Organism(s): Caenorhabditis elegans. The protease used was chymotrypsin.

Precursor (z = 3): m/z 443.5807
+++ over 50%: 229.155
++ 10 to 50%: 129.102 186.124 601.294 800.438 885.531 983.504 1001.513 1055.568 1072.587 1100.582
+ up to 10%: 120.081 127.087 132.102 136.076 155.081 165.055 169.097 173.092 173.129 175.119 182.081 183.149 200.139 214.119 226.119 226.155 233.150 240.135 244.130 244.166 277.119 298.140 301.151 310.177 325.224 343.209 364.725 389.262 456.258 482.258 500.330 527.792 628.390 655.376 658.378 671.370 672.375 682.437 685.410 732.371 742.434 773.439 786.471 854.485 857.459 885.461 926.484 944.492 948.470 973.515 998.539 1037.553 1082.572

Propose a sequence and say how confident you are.
RKSKQGDGSGVPL
ID confidence: 0.99

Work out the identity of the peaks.
132.102 = y1 +L, 229.155 = y2 +P, 500.330 = b4, 628.390 = b5 +Q, 685.410 = b6 +G, 343.209 = b6^2, 800.438 = b7 +D, 857.459 = b8 +G, 944.492 = b9 +S, 1001.513 = b10 +G, 1100.582 = b11 +V, 926.484 = b9-H2O, 983.504 = b10-H2O, 1082.572 = b11-H2O, 973.515 = a10, 1072.587 = a11, 226.119 = internal-SGV-H2O, 244.130 = internal-SGV, 301.151 = internal-GSGV

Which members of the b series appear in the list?
b4, b5, b6, b7, b8, b9, b10 and b11.

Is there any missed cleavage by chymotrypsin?
It has none.

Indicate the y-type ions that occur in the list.
y1 and y2.

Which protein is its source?
polyribonucleotide nucleotidyltransferase (pnpt-1, Q965N3), residues 69 to 81.